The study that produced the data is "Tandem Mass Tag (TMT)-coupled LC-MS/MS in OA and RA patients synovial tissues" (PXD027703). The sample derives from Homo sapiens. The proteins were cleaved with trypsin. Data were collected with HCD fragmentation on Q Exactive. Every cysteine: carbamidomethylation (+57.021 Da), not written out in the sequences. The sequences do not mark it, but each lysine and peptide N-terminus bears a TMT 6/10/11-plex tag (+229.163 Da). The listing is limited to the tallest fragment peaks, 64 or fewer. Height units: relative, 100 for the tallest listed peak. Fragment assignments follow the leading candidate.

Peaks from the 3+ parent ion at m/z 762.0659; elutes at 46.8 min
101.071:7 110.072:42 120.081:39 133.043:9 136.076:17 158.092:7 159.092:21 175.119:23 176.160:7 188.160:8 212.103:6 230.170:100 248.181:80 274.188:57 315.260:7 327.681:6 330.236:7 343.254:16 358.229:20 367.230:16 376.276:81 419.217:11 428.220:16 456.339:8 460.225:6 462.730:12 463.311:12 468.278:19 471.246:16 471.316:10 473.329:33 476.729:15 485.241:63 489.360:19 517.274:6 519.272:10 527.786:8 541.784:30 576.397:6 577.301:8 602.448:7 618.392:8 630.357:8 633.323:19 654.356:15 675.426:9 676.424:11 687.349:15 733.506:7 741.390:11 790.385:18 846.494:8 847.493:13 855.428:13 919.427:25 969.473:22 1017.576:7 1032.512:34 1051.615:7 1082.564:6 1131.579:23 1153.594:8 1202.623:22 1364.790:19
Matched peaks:
175.119 → y1 +R
274.188 → y2 +V
517.274 → y4 +QD
630.357 → y5 +L
790.385 → y6 +C
919.427 → y7 +E
1032.512 → y8 +L
1131.579 → y9 +V
1202.623 → y10 +A
367.230 → b1 +H
468.278 → b2 +T
654.356 → b3 +W
327.681 → b3^2
741.390 → b4 +S
855.428 → b5 +N
428.220 → b5^2
969.473 → b6 +N
485.241 → b6^2
1082.564 → b7 +L
541.784 → b7^2
1153.594 → b8 +A
577.301 → b8^2
158.092 → y1-NH3
419.217 → b5-H2O^2
476.729 → b6-NH3^2
101.071 → imm Q
110.072 → imm H
133.043 → imm C(cam)
159.092 → imm W
230.170 → intact tag
Call: HTWSNNLAVLECLQDVR (confidence 99%)
Formula: C96[13C]4H159N28[15N]O30S
Calculated mass: 2283.1633 Da
Matched intensity: 54%
Bond coverage: 15 of 16
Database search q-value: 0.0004
Protein: Golgi apparatus protein 1 (GLG1, Q92896)
Protein positions: 129-145
Taxon: Homo sapiens